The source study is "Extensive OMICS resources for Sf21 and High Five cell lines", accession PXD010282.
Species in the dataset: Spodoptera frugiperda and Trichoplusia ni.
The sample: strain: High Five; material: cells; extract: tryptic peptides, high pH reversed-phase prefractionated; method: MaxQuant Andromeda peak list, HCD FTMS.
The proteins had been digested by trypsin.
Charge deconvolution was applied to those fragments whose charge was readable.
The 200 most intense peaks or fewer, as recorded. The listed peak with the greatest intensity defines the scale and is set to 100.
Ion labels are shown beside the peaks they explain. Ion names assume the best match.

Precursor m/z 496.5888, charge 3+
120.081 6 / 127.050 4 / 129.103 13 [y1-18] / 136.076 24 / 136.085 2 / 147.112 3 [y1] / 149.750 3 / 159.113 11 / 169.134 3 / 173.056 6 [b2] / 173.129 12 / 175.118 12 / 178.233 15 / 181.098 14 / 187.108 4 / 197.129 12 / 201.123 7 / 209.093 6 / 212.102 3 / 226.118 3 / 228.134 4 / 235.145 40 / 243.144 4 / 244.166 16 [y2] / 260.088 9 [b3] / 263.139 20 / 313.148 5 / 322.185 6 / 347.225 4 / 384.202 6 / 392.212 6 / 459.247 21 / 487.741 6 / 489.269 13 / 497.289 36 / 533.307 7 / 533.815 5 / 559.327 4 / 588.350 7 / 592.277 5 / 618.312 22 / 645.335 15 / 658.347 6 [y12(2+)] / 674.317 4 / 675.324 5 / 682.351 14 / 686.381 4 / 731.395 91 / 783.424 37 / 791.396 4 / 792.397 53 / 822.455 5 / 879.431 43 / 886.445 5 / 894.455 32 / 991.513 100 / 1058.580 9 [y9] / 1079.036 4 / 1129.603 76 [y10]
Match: GDSVASVDM(ox)RPLPK, fairly confident
Bond coverage: 6 of 13 | Measured neutral mass: 1486.745 Da | Order not fixed by the main ion series: G1-D2, S6-L12